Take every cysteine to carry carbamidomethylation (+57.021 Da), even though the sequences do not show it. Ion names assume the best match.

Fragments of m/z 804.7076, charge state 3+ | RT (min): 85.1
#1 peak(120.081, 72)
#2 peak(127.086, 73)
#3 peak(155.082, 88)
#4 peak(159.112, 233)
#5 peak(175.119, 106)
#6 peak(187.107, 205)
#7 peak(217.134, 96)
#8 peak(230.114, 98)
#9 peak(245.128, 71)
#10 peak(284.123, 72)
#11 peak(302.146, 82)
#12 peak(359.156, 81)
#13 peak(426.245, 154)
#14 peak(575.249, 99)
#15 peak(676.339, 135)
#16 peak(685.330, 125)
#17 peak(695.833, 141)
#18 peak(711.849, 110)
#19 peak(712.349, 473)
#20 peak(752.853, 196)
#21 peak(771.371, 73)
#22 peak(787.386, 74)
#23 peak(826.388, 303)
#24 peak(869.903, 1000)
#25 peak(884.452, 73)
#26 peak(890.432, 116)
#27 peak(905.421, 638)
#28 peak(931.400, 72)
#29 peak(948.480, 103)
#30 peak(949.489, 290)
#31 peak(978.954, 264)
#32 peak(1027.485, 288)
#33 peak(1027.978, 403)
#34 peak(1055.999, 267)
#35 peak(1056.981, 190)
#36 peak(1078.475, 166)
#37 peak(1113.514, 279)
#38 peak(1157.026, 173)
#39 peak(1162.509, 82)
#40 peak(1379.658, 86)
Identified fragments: 175.12 is y1; 676.34 is y5; 890.43 is y7; 695.83 is y12²⁺; 752.85 is y13²⁺; 826.39 is y14²⁺; 869.90 is y15²⁺; 905.42 is y16²⁺; 978.95 is y17²⁺; 1027.49 is y18²⁺; 1056.00 is y19²⁺; 1113.51 is y20²⁺; 1157.03 is y21²⁺; 187.11 is b2; 359.16 is b4; 245.13 is y2-NH3; 284.12 is b3-H2O; 1162.51 is b12-H2O; 159.11 is a2; 127.09 is internal GP-CO; 155.08 is internal GP; 120.08 is Imm-F
Best match: VSDGPFASFNGTVQDVDEERSR [very strong]
Modifications: none | Elemental formula: C101H154N30O39 | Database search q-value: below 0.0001 | Residues the ladder does not order: G11-D15, V16-D17, E18-S21

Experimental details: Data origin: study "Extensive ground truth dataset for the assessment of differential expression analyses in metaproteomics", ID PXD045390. Digestion enzyme: trypsin. Spectra were acquired by HCD fragmentation; the instrument was Orbitrap Exploris 480.